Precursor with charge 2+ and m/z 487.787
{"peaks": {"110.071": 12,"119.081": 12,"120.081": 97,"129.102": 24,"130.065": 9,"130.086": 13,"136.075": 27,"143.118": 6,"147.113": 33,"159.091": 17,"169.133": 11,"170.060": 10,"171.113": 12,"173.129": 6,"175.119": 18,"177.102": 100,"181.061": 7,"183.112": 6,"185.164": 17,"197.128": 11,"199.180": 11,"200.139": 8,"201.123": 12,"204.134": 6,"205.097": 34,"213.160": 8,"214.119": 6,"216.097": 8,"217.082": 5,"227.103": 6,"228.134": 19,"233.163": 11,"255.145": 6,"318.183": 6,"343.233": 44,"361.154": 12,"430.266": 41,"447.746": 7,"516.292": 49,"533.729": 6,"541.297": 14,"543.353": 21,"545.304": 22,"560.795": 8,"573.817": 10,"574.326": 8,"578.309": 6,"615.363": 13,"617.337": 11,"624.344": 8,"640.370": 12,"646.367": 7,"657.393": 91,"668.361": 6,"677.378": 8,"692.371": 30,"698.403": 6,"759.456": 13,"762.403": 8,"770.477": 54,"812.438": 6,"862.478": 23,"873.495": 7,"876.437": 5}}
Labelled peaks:
  120.081 imm. F
  129.102 y1-H2O
  130.086 y1-NH3
  147.113 y1
  169.133 int. PV-CO
  173.129 int. IS-CO
  177.102 a2
  183.112 int. IS-H2O
  197.128 int. PV
  200.139 int. IN-CO
  201.123 int. IS
  205.097 b2
  228.134 int. IN
  318.183 b3
  343.233 y3
  430.266 y4
  543.353 y5
  545.304 b5
  640.370 y6-NH3
  657.393 y6
  770.477 y7
Candidate: GFINISPVK, 0.99
Cleavages seen: 6 of 8
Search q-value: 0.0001
From protein: Mast/stem cell growth factor receptor Kit (Kit, P05532)
Residues: 314-322
Species: Mus musculus
Stretches of unproven order: G1-F2, P7-V8

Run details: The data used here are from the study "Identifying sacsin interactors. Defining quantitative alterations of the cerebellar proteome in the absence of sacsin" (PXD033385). The study's record names Homo sapiens and Mus musculus. Conditions of this sample: strain: C57BL/6; material: cerebellum; genotype: wild type; extract: whole tissue lysate (8 M urea); method: Orbitrap Exploris 480. Proteins were cut into peptides with trypsin. These are HCD spectra.